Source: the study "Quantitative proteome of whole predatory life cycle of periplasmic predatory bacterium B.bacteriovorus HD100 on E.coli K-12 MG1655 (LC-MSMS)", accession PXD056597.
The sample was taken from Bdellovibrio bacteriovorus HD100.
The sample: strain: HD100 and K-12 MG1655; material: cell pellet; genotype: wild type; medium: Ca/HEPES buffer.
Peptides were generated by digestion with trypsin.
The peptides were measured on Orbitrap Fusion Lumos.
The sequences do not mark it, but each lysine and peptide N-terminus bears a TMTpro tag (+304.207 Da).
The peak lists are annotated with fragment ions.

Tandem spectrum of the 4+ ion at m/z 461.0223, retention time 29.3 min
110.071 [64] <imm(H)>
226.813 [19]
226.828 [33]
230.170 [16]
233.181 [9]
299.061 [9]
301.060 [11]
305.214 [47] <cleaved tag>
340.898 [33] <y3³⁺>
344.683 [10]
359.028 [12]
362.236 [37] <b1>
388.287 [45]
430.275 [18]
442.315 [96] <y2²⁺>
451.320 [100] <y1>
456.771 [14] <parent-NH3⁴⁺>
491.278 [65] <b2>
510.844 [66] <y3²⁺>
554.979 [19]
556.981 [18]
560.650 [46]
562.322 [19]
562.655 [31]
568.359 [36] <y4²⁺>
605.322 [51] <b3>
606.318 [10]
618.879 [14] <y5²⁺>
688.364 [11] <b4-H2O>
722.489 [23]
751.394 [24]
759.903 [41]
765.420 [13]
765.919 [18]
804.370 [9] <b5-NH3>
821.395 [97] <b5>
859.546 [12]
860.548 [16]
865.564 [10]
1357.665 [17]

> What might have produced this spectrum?
GENTDHKK
P(correct): 0.99
Alternative assignments: nothing close

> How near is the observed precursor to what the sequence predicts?
A theoretical m/z of 461.0229 puts the error at -1.3 ppm.

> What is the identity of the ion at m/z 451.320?
m/z 451.320, ion y1, the last residue (K), charge 1+.

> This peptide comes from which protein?
Phosphoglycerol transferase (Bd2574, Q6MK39), residues 676 to 683.

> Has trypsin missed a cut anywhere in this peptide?
1 missed: after K7.